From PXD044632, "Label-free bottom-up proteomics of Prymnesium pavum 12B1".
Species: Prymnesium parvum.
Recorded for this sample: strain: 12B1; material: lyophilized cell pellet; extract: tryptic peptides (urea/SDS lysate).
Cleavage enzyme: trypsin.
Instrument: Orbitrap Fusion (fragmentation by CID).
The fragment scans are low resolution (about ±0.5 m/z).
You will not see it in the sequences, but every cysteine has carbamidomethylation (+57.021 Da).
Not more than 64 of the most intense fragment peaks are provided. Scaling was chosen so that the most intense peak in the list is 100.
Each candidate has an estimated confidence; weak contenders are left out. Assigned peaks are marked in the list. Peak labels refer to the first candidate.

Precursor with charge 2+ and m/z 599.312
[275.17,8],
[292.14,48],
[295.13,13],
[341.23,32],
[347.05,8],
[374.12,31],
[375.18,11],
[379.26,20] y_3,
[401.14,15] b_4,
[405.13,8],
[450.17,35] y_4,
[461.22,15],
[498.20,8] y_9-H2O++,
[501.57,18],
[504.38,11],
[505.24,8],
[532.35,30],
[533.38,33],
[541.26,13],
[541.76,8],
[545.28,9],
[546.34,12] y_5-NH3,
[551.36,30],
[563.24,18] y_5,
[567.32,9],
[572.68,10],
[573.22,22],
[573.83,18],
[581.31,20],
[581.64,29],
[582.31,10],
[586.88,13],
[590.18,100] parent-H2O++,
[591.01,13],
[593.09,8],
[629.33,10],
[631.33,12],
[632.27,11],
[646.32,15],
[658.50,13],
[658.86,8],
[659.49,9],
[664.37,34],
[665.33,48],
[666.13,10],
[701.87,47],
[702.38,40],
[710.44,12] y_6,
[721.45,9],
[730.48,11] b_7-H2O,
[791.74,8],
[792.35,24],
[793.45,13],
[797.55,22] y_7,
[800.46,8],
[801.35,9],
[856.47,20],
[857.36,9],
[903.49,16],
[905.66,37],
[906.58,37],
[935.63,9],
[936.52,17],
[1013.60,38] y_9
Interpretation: LASESFIAFGR, very high
Modified residues: none
Formula: C55H84N14O16
Calculated mass: 1196.6190 Da
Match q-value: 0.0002
From protein: Uncharacterized protein (AB1Y20_016899, A0AB34I9H3)
Location: 515-525
Precursor neutral mass: 1196.609 Da
Order not fixed by the main ion series: L1-A2, S3-E4, F9-R11